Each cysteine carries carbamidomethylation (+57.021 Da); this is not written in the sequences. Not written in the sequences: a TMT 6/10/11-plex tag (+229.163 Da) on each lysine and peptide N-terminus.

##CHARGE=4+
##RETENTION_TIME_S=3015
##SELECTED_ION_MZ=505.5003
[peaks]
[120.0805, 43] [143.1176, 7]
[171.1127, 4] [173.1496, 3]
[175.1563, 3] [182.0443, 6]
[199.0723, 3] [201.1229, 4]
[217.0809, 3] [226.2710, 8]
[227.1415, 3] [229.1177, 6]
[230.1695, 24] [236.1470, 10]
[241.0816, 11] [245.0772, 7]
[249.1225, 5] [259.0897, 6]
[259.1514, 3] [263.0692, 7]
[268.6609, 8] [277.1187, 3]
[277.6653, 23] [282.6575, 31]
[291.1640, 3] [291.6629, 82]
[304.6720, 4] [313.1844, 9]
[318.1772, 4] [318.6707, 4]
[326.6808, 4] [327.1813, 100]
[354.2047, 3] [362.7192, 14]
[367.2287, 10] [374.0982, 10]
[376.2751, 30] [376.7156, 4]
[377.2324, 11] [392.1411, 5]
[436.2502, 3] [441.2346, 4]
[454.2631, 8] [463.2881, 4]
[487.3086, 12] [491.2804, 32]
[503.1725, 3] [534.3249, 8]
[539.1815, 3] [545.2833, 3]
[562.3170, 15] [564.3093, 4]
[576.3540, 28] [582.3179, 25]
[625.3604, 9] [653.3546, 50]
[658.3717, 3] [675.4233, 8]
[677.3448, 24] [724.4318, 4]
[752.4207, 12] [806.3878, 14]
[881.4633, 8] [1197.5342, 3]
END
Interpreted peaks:
376.2751	y1 +K
576.3540	y3 +AE
675.4233	y4 +V
491.2804	b2 +FN
562.3170	b3 +A
677.3448	b4 +D
806.3878	b5 +E
1197.5342	b8 +FED
487.3086	y2-H2O
463.2881	a2
534.3249	a3
539.1815	internal FEDM(+15.99)
120.0805	immonium F
230.1695	tag ion
Suggested sequence: FNADEFEDM(+15.99)VAEK
How sure: very high, 99%
Molecular formula: C83[13C]8H137N17[15N]2O30S; Monoisotopic mass: 2017.9709 Da; Precursor error: +0.6 ppm; Matched intensity: 30%; Cleavages seen: 8 of 12; Protein's organism: Homo sapiens

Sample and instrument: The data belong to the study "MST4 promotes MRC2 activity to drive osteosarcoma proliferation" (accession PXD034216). Origin (species): Homo sapiens. Recorded for this sample: strain: SaOS-2; material: osteosarcoma cells; tmt mix: MST4 overexpression and empty vector control, three replicates each. The peptides result from digestion with trypsin. The instrument was Orbitrap Fusion, and the fragmentation method was HCD.